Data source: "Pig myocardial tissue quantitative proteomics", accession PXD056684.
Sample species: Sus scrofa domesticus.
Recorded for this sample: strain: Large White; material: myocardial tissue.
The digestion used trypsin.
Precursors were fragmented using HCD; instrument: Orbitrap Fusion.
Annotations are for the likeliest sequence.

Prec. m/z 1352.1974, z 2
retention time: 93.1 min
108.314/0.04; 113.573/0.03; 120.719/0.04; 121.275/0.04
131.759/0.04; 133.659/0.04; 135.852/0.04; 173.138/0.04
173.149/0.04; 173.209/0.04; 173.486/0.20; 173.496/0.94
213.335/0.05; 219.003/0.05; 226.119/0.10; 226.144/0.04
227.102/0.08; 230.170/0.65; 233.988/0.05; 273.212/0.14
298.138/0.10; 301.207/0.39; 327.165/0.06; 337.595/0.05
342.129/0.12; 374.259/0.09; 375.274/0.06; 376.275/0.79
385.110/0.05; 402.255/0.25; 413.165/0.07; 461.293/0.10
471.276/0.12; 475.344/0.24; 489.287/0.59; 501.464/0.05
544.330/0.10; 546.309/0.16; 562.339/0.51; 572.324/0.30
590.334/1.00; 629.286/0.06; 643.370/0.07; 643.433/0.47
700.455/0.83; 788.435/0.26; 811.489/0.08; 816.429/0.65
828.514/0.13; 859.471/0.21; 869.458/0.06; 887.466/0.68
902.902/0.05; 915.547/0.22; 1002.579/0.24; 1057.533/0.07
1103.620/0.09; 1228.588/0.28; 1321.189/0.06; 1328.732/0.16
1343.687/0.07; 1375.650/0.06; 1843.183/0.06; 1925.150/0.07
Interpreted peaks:
- 376.275: y_1
- 475.344: y_2
- 643.433: y_4
- 700.455: y_5
- 828.514: y_6
- 915.547: y_7
- 1002.579: y_8
- 1103.620: y_9
- 1328.732: y_11
- 1057.533: y_18++
- 301.207: b_1
- 402.255: b_2
- 489.287: b_3
- 590.334: b_4
- 816.429: b_6
- 887.466: b_7
- 1228.588: b_10
- 1375.650: b_11
- 811.489: y_6-NH3
- 471.276: b_3-H2O
- 572.324: b_4-H2O
- 869.458: b_7-H2O
- 273.212: a_1
- 374.259: a_2
- 461.293: a_3
- 562.339: a_4
- 788.435: a_6
- 859.471: a_7
- 1343.687: prec-NH3++
- 226.119: int PQ
- 227.102: int PE
- 298.138: int PEA
- 327.165: int PQT
- 342.129: int PED
- 413.165: int APED
- 629.286: int PQTSSQ
- 230.170: tag ion
Candidate sequences:
1. [+229.1629]-ATSTPEAPEDFPQTSSQGPAVK[+229.1629] (prob. 0.99)
Modifications: a TMT 6/10/11-plex tag on the N-terminus and a TMT 6/10/11-plex tag on K22 | Molecular formula: C112[13C]8H189N27[15N]2O41 | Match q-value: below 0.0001 | Order not fixed by the main ion series: P5-E6, P8-D10, P12-Q13, P19-A20